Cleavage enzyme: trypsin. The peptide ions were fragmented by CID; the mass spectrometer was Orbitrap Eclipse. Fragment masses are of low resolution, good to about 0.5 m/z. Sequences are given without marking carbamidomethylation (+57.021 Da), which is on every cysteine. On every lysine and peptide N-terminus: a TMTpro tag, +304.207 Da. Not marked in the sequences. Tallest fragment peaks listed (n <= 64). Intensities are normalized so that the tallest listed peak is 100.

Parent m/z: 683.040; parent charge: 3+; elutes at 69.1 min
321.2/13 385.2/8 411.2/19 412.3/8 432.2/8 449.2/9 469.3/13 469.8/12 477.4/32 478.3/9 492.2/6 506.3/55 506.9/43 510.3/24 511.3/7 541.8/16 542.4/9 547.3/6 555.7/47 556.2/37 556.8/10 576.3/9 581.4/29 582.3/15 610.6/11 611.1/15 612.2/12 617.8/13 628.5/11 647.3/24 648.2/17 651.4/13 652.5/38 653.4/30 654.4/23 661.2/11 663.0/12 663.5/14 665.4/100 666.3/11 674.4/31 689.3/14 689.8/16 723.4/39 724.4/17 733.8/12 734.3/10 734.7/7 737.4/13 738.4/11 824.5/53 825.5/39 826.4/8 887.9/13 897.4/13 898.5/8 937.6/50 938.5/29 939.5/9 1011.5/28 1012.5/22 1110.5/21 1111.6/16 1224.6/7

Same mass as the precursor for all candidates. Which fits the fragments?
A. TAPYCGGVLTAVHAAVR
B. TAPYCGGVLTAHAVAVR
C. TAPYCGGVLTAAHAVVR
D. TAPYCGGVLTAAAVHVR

Choose D, TAPYCGGVLTAAAVHVR. The counts of b and y ions that match are 14 for A, 14 for B, 15 for C and 17 for D.

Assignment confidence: 0.99
Ion assignments: 411.2 y3, 469.3 y9++, 477.4 b2, 478.3 b2 iso1, 506.3 b7++, 510.3 y4, 511.3 y4 iso1, 555.7 b8++, 576.3 y12++, 581.4 y5, 582.3 y5 iso1, 652.5 y6, 663.0 b10++, 723.4 y7, 724.4 y7 iso1, 733.8 b12++, 737.4 b4 or y14++, 824.5 y8, 897.4 b5, 898.5 b5 iso1, 937.6 y9, 938.5 y9 iso1, 1011.5 b7, 1012.5 b7 iso1, 1110.5 b8, 1111.6 b8 iso1